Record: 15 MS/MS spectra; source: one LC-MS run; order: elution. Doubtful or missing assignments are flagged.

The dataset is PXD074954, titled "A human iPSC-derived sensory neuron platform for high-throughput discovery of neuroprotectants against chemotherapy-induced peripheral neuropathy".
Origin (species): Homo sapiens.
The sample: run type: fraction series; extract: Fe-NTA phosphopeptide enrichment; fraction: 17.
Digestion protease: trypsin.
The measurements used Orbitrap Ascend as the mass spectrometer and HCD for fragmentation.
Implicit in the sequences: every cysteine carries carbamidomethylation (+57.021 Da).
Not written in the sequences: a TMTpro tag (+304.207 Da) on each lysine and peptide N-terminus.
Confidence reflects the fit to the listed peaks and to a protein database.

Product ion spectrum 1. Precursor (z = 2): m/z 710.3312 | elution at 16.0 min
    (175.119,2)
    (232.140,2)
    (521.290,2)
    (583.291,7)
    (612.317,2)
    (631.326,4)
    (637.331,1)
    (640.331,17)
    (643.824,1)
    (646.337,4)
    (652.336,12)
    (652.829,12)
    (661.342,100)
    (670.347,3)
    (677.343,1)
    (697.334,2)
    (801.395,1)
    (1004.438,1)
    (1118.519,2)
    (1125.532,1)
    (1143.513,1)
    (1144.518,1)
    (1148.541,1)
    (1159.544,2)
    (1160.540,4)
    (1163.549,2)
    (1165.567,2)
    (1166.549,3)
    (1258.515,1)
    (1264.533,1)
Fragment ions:
175.119: y1
232.140: y2
521.290: b2
801.395: y7-H3PO4
677.343: b4-H3PO4
661.342: prec-H3PO4^2
Peptide matches:
#1 SESS[Phospho]QREGR - about even, 50%
#2 SES[Phospho]SQREGR - about even, 45%

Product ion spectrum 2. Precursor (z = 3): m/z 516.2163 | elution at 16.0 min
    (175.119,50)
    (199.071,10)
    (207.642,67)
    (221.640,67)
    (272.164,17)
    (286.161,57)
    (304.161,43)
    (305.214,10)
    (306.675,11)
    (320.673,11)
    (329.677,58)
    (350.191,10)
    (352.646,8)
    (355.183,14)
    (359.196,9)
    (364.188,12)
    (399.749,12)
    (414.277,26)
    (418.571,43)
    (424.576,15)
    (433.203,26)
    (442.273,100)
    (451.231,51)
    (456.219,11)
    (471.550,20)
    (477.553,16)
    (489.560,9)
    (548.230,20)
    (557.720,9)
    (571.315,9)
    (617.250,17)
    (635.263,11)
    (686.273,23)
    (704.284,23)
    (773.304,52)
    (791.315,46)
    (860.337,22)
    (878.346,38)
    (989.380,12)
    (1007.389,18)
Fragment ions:
175.119: y1
304.161: y2
433.203: y3
548.230: y4
635.263: y5
442.273: b1
221.640: b1^2
571.315: b2
286.161: b2^2
329.677: b3^2
557.720: b7^2
617.250: y5-H2O
704.284: y6-H3PO4
352.646: y6-H3PO4^2
791.315: y7-H3PO4
878.346: y8-H3PO4
1007.389: y9-H3PO4
320.673: b3-H2O^2
364.188: b4-H2O^2
414.277: a1
305.214: tag ion
Peptide matches:
#1 HESSS[Phospho]SDEER - about even, 40%
#2 HESSSS[Phospho]DEER - less likely, 35%
#3 HESS[Phospho]SSDEER - less likely, 20%

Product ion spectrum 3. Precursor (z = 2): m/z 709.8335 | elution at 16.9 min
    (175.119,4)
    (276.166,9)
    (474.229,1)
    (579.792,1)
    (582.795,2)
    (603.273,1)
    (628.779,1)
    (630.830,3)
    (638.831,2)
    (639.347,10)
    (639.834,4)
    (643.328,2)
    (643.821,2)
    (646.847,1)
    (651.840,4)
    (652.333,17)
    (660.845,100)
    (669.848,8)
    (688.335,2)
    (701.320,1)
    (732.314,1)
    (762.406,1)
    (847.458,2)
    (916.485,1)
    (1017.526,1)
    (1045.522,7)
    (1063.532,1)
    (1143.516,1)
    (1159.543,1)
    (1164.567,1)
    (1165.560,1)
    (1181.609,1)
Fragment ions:
175.119: y1
276.166: y2
847.458: b4
1143.516: b6
474.229: y4-H3PO4
603.273: y5-H3PO4
732.314: y6-H3PO4
916.485: b5-H3PO4
1045.522: b6-H3PO4
660.845: prec-H3PO4^2
701.320: prec-NH3^2
Peptide matches:
#1 QREES[Phospho]ETR - highly likely, 95%
Elemental formula: C47[13C]7H93N16[15N]2O24P; Mass error: +0.1 ppm; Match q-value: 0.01; Order not shown by the fragments: Q1-E4, S5-E6

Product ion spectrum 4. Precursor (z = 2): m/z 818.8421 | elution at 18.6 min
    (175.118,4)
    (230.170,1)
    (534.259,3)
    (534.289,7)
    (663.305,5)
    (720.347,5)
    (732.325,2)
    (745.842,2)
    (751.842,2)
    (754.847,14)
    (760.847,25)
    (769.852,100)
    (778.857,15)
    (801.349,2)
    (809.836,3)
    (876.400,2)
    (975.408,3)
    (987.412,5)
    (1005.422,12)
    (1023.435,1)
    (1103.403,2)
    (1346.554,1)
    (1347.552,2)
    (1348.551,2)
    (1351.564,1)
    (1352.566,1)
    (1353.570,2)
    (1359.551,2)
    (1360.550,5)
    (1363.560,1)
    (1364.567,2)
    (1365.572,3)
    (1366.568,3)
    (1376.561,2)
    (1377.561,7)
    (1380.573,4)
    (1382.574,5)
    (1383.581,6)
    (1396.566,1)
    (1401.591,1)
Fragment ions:
175.118: y1
534.259: y6
663.305: y7
534.289: b3
720.347: b5
1103.403: b8
732.325: y8-H3PO4
1005.422: y11-H3PO4
876.400: b7-H3PO4
1364.567: b13-H3PO4
769.852: prec-H3PO4^2
809.836: prec-H2O^2
Peptide matches:
#1 GGDGESS[Phospho]EGGSSAR - more likely than not, 75%
#2 GGDGES[Phospho]SEGGSSAR - less likely, 15%

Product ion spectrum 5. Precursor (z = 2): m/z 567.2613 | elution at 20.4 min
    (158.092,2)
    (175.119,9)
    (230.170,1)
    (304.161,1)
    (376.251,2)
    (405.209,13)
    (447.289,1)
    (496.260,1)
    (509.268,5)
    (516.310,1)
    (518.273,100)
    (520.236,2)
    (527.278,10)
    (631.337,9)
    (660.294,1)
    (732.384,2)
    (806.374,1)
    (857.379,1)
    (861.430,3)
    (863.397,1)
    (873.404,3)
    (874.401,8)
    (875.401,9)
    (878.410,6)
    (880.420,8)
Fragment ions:
175.119: y1
304.161: y2
405.209: y3
520.236: y4
376.251: b1
447.289: b2
158.092: y1-NH3
660.294: y6-H3PO4
516.310: b3-H3PO4
631.337: b4-H3PO4
732.384: b5-H3PO4
861.430: b6-H3PO4
518.273: prec-H3PO4^2
Peptide matches:
#1 AAS[Phospho]DTER - almost certain, 99%
Elemental formula: C36[13C]7H74N11[15N]2O20P; Mass error: -0.5 ppm; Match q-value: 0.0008; Order not shown by the fragments: none

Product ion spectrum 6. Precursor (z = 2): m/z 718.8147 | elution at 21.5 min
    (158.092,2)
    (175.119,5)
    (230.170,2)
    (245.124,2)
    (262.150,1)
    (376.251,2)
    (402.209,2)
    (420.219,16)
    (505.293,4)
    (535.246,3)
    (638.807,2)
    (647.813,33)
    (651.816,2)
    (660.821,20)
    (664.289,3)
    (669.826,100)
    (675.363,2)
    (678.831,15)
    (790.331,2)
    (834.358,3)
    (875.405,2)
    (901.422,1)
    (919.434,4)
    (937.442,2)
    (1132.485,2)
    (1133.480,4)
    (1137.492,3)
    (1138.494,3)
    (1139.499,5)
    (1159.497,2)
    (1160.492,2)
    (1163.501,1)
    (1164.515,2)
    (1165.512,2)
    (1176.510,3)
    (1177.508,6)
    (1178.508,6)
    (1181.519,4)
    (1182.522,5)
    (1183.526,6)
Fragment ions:
175.119: y1
262.150: y2
420.219: y4
535.246: y5
664.289: y6
376.251: b1
505.293: b2
158.092: y1-NH3
245.124: y2-NH3
402.209: y4-H2O
834.358: y8-H3PO4
675.363: b4-H3PO4
919.434: b6-H3PO4
669.826: prec-H3PO4^2
Peptide matches:
#1 AETS[Phospho]EDSASR - about even, 55%
#2 AET[Phospho]SEDSASR - about even, 40%

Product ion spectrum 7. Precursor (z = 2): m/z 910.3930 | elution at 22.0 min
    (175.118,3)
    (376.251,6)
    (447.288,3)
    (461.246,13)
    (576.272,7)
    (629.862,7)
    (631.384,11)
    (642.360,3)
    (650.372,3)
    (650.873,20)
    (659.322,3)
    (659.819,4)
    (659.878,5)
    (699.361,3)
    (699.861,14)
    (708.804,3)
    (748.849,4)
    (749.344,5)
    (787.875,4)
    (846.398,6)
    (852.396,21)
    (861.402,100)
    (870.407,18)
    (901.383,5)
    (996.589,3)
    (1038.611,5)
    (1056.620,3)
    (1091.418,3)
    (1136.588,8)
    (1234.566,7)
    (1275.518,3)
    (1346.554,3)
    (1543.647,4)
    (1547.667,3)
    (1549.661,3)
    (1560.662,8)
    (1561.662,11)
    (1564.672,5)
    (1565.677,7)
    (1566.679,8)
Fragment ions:
175.118: y1
461.246: y4
576.272: y5
376.251: b1
447.288: b2
1275.518: y14-H3PO4
1346.554: y15-H3PO4
861.402: prec-H3PO4^2
901.383: prec-H2O^2
Peptide matches:
#1 AAGGGAGSS[Phospho]EDDAQSR - about even, 45%
#2 AAGGGAGS[Phospho]SEDDAQSR - about even, 45%

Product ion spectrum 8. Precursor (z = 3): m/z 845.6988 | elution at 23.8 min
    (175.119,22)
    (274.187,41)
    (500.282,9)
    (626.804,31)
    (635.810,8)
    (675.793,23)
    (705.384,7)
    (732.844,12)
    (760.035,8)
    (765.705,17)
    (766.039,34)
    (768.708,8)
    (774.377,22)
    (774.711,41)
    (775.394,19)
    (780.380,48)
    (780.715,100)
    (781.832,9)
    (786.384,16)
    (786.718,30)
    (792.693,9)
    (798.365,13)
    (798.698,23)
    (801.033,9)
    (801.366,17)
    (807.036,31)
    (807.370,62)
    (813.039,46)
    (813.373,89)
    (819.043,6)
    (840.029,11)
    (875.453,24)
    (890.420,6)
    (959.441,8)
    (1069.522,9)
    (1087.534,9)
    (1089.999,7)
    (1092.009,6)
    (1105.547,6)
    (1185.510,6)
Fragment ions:
175.119: y1
274.187: y2
500.282: y4
775.394: y7
890.420: y8
675.793: y11^2
781.832: y13^2
705.384: b4
1185.510: b8
959.441: y9-H3PO4
626.804: y11-H3PO4^2
732.844: y13-H3PO4^2
875.453: b6-H3PO4
1087.534: b8-H3PO4
813.039: prec-H3PO4^3
840.029: prec-NH3^3
813.373: prec-H3PO4^3 13C
Peptide matches:
#1 GQSQTS[Phospho]PDHRS[Phospho]DTSSPEVR - highly likely, 90%
#2 GQSQT[Phospho]SPDHRS[Phospho]DTSSPEVR - less likely, 5%
Elemental formula: C89[13C]7H158N30[15N]2O44P2; Mass error: -0.6 ppm; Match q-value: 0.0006; Order not shown by the fragments: G1-Q4, T5-S6, P7-D8, H9-S11, T13-S15, P16-E17

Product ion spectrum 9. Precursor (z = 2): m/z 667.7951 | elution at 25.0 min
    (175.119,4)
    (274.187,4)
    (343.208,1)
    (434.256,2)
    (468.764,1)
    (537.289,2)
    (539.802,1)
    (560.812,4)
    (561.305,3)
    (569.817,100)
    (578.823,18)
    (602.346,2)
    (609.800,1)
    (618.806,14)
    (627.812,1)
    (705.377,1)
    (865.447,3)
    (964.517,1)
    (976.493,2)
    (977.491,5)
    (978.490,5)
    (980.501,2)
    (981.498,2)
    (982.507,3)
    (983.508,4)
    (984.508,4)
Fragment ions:
175.119: y1
274.187: y2
434.256: b1
343.208: y3-H3PO4
537.289: y5-H3PO4
602.346: b3-H3PO4
618.806: prec-H3PO4^2
Peptide matches:
#1 EVS[Phospho]GHS[Phospho]VR - highly likely, 90%
Elemental formula: C43[13C]7H86N14[15N]2O22P2; Mass error: +0.2 ppm; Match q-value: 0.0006; Order not shown by the fragments: V2-S6

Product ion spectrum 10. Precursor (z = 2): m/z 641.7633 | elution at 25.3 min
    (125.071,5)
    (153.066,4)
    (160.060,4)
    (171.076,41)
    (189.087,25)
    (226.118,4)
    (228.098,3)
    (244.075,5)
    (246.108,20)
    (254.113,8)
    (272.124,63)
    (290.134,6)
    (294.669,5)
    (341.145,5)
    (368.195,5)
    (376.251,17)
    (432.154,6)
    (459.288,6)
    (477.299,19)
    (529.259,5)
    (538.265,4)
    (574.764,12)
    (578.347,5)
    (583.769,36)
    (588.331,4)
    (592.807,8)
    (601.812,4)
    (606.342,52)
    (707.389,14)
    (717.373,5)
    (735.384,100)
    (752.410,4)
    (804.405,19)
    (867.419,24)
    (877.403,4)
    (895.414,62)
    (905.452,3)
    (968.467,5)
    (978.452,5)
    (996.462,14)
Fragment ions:
376.251: b1
477.299: b2
606.342: b3
735.384: b4
895.414: b5
996.462: b6
189.087: y2-H3PO4
290.134: y3-H3PO4
459.288: b2-H2O
588.331: b3-H2O
717.373: b4-H2O
877.403: b5-H2O
978.452: b6-H2O
578.347: a3
707.389: a4
867.419: a5
968.467: a6
Peptide matches:
#1 ATEECTS[Phospho]T - highly likely, 85%
#2 ATEECTST[Phospho] - less likely, 15%
Elemental formula: C41[13C]7H81N10[15N]2O24PS; Mass error: -0.0 ppm; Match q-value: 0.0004; Order not shown by the fragments: S7-T8

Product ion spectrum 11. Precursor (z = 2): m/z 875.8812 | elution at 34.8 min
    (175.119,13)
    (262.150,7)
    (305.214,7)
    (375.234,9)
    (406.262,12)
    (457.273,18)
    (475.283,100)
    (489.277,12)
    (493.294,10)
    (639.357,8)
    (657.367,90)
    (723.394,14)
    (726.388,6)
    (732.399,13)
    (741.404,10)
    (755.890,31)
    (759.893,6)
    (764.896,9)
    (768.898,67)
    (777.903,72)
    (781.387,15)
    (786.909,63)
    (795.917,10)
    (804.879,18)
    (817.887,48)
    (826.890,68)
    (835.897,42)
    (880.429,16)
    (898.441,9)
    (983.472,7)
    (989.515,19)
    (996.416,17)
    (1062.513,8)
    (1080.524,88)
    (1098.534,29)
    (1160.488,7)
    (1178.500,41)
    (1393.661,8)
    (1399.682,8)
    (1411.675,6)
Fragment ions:
175.119: y1
262.150: y2
375.234: y3
489.277: y4
657.367: y6
1178.500: y10
406.262: b1
639.357: y6-H2O
726.388: y7-H3PO4
983.472: y9-H3PO4
1080.524: y10-H3PO4
1160.488: y10-H2O
475.283: b2-H3PO4
996.416: b6-H3PO4
826.890: prec-H3PO4^2
305.214: tag ion
Peptide matches:
#1 TS[Phospho]PPCS[Phospho]PANLSR - almost certain, 99%
Elemental formula: C60[13C]7H114N18[15N]2O28P2S; Mass error: -0.3 ppm; Order not shown by the fragments: P3-S6, P7-A8

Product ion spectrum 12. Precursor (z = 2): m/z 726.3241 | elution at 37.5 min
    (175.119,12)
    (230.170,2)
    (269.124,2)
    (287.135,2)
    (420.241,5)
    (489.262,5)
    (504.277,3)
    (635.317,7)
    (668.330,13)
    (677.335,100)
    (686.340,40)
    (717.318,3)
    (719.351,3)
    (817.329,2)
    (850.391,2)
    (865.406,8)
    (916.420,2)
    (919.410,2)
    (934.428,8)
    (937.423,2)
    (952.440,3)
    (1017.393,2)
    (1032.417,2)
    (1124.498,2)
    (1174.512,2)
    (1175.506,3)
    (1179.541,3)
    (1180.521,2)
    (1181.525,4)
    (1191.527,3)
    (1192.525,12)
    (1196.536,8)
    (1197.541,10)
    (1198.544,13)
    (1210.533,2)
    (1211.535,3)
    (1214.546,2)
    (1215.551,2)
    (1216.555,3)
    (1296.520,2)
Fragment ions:
175.119: y1
504.277: y4
635.317: y5
865.406: y7
420.241: b1
817.329: b4
287.135: y2-NH3
934.428: y8-H3PO4
489.262: b2-H3PO4
719.351: b4-H3PO4
850.391: b5-H3PO4
937.423: b6-H3PO4
1017.393: b6-H2O
1179.541: b8-H3PO4
677.335: prec-H3PO4^2
717.318: prec-H2O^2
Peptide matches:
#1 DS[Phospho]TEMSLER - almost certain, 99%
Elemental formula: C49[13C]7H96N13[15N]2O25PS; Mass error: +0.1 ppm; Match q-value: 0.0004; Order not shown by the fragments: T3-E4, S6-E8

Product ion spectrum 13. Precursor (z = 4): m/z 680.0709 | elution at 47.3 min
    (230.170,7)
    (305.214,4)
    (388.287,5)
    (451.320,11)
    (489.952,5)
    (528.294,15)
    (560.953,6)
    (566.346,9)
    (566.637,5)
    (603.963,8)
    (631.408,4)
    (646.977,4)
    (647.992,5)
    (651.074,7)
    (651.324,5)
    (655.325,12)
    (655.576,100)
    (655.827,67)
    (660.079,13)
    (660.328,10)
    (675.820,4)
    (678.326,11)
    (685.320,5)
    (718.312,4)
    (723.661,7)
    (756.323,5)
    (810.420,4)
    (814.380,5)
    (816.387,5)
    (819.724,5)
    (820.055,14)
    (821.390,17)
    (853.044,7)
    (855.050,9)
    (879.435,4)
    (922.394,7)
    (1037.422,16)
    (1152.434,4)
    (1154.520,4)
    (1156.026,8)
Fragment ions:
451.320: y1
566.346: y2
810.420: y4
560.953: y8^3
678.326: b3
922.394: b5
1037.422: b6
756.323: b13^3
879.435: y5-H3PO4
655.576: prec-H3PO4^4
675.820: prec-NH3^4
305.214: tag ion
655.827: prec-H3PO4^4 13C
Peptide matches:
#1 EEDEDDDRKS[Phospho]EDDK - almost certain, 99%
Elemental formula: C89[13C]21H177N22[15N]6O48P; Mass error: +0.4 ppm; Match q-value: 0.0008; Order not shown by the fragments: E1-D3, E4-D5, D7-S10, E11-D12

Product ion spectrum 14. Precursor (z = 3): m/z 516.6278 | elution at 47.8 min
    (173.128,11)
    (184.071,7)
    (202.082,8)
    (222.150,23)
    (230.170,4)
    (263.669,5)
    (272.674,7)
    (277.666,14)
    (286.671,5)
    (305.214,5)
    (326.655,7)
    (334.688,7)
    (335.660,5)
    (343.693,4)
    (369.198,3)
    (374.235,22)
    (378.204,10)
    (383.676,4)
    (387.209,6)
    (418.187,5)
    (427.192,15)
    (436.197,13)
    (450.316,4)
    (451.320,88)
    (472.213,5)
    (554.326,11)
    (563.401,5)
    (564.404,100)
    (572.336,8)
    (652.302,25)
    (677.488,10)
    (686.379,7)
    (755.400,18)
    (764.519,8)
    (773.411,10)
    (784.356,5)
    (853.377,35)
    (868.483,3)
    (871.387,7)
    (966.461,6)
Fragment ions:
451.320: y1
564.404: y2
677.488: y3
764.519: y4
472.213: b1
784.356: b4
871.387: b5
572.336: b3-H3PO4
652.302: b3-H2O
686.379: b4-H3PO4
773.411: b5-H3PO4
853.377: b5-H2O
966.461: b6-H2O
184.071: NS-H2O internal
202.082: NS internal
305.214: tag ion
Peptide matches:
#1 S[Phospho]PTNSLLK - almost certain, 99%
Elemental formula: C53[13C]14H117N12[15N]4O22P; Mass error: -0.1 ppm; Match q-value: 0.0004; Order not shown by the fragments: P2-N4

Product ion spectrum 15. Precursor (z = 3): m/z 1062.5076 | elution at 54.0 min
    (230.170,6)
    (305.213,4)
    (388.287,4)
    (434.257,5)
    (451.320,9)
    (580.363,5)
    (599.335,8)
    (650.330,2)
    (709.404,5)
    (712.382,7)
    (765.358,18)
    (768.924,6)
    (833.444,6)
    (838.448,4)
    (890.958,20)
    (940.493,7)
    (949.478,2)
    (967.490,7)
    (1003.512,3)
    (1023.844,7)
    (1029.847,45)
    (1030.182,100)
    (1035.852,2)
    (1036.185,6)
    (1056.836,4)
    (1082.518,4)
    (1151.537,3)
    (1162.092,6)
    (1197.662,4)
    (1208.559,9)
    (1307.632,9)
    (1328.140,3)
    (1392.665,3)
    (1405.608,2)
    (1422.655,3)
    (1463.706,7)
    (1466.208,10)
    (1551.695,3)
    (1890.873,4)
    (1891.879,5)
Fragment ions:
451.320: y1
580.363: y2
709.404: y3
838.448: y4
967.490: y5
1082.518: y6
1405.608: y9
434.257: b1
650.330: b3
765.358: b4
1197.662: b5
599.335: b5^2
712.382: b7^2
768.924: b8^2
833.444: b9^2
890.958: b10^2
940.493: b11^2
949.478: y5-H2O
1151.537: y7-H3PO4
1208.559: y8-H3PO4
1307.632: y9-H3PO4
1422.655: y10-H3PO4
1551.695: y11-H3PO4
1890.873: y14-H3PO4
1162.092: y15-H3PO4^2
1003.512: b13-H3PO4^2
1029.847: prec-H3PO4^3
1056.836: prec-NH3^3
305.213: tag ion
1030.182: prec-H3PO4^3 13C
1891.879: y14-H3PO4 13C
Peptide matches:
#1 ESEDKPEIEDVGS[Phospho]DEEEEK - almost certain, 99%
Elemental formula: C112[13C]21H213N24[15N]6O56P; Mass error: +0.1 ppm; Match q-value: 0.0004; Order not shown by the fragments: S2-E3, P6-E7, G12-S13